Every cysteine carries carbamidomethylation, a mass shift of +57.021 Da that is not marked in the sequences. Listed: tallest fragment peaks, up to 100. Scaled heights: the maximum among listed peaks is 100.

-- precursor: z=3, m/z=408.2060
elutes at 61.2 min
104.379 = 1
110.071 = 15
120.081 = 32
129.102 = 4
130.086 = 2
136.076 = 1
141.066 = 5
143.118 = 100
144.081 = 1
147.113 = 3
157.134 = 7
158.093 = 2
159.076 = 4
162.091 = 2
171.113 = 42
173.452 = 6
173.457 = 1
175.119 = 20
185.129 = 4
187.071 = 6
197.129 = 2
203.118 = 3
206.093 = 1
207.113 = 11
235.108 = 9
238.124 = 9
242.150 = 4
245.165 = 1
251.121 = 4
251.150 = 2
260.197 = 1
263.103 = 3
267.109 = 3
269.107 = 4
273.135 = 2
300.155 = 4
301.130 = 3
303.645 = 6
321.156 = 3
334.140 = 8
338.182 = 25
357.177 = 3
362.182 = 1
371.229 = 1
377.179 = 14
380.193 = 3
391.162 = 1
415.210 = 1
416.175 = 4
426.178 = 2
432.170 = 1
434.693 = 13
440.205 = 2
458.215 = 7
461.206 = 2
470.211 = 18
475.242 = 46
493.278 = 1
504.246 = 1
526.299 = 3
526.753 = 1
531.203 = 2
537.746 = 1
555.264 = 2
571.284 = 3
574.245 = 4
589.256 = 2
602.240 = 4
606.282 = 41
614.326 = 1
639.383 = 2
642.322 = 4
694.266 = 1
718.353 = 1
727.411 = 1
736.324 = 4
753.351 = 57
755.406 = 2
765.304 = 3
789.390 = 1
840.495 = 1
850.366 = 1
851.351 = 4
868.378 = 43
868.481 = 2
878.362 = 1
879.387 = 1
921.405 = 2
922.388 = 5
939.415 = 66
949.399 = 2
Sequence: LGIADFMHYR
Match confidence: 0.99
Modifications: none
Molecular formula: C56H83N15O14S
Calculated mass: 1221.5965 Da
Precursor error: -0.2 ppm
Backbone bonds with an ion: 9 of 9
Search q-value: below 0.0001
Precursor neutral mass: 1221.596 Da
Peak assignments: 110.071 -> Imm-H, 120.081 -> Imm-F, 136.076 -> Imm-Y, 143.118 -> a2, 157.134 -> IA-CO internal, 158.093 -> y1-NH3, 159.076 -> AD-CO internal, 171.113 -> b2, 175.119 -> y1, 185.129 -> IA internal, 187.071 -> AD internal, 235.108 -> DF-CO internal, 238.124 -> y3++, 242.150 -> GIA internal, 263.103 -> DF internal, 269.107 -> MH internal, 273.135 -> HY-CO internal, 300.155 -> IAD internal, 301.130 -> HY internal, 303.645 -> y4++, 321.156 -> y2-NH3, 334.140 -> ADF internal, 338.182 -> y2, 357.177 -> GIAD internal, 377.179 -> y5++, 416.175 -> FMH internal, 426.178 -> y6-NH3++, 432.170 -> MHY internal, 434.693 -> y6++, 458.215 -> y3-NH3, 461.206 -> y7-H2O++, 470.211 -> y7++, 475.242 -> y3, 526.753 -> y8++, 531.203 -> DFMH internal, 555.264 -> y9++, 589.256 -> y4-NH3, 606.282 -> y4, 736.324 -> y5-NH3, 753.351 -> y5, 850.366 -> y6-H2O, 851.351 -> y6-NH3, 868.378 -> y6, 921.405 -> y7-H2O, 922.388 -> y7-NH3, 939.415 -> y7

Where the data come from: The study covers Sulfurospirillum multivorans and Sulfurospirillum cavolei NBRC 109482. Experimental condition: material: cells; extract: crude extract, short SDS gel cleanup. enzyme=trypsin. The measurements used Orbitrap Fusion as the mass spectrometer and HCD for fragmentation.